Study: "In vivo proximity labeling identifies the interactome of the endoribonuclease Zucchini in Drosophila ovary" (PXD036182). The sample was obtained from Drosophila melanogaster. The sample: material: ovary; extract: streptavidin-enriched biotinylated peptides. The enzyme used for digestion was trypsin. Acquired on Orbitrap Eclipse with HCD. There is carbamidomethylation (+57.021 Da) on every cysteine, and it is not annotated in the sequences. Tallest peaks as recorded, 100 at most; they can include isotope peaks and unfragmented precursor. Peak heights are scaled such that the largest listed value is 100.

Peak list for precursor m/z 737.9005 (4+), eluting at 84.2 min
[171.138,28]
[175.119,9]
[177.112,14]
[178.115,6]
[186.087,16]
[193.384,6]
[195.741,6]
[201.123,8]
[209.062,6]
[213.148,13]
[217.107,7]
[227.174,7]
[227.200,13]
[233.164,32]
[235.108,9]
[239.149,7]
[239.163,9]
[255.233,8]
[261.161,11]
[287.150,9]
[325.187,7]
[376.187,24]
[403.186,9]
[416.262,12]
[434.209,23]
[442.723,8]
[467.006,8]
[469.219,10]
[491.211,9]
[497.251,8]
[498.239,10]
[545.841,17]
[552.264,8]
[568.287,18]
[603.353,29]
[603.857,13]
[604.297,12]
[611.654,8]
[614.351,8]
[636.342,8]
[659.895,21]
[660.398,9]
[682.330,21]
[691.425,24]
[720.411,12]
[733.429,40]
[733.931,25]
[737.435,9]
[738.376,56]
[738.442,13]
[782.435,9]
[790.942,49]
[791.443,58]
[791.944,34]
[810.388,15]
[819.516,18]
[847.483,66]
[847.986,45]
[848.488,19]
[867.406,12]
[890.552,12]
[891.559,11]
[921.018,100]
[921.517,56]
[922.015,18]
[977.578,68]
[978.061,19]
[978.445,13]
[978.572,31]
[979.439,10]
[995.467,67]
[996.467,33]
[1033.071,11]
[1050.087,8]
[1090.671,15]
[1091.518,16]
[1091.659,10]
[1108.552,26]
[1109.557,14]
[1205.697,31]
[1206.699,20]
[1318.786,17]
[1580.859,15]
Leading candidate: VPNWANQGQIFLDFIDISAKFKQIR, probability 0.85; PVNWANQGQIFLDFIDISAKFKQIR, probability 0.10
These differ by one swap of neighbours.
PTMs: none; Explained intensity: 70%; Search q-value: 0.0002; Species: Drosophila melanogaster
Labelled peaks (top candidate): 175.119 [y1] | 186.087 [internal-AN] | 201.123 [internal-IS] | 233.164 [internal-IF-CO] | 261.161 [internal-IF] | 376.187 [internal-FLD] | 416.262 [y3] | 469.219 [internal-PNWA] | 491.211 [internal-DFID] | 497.251 [b4] | 545.841 [y9++] | 568.287 [b5] | 603.353 [y10++] | 603.857 [y10++ M+1] | 614.351 [y15+++] | 659.895 [y11++] | 660.398 [y11++ M+1] | 682.330 [b6] | 691.425 [y5] | 733.429 [y12++] | 733.931 [y12++ M+1] | 782.435 [y13-NH3++] | 790.942 [y13++] | 791.443 [y13++ M+1] | 791.944 [y13++ M+2] | 810.388 [b7] | 819.516 [y6] | 847.483 [y14++] | 847.986 [y14++ M+1] | 848.488 [y14++ M+2] | 867.406 [b8] | 890.552 [y7] | 891.559 [y7 M+1] | 921.018 [y15++] | 921.517 [y15++ M+1] | 922.015 [y15++ M+2] | 978.445 [b9-NH3] | 995.467 [b9] | 996.467 [b9 M+1] | 1033.071 [y17-NH3++] | 1090.671 [y9] | 1091.518 [b10-NH3] | 1108.552 [b10] | 1109.557 [b10 M+1] | 1205.697 [y10] | 1206.699 [y10 M+1] | 1318.786 [y11]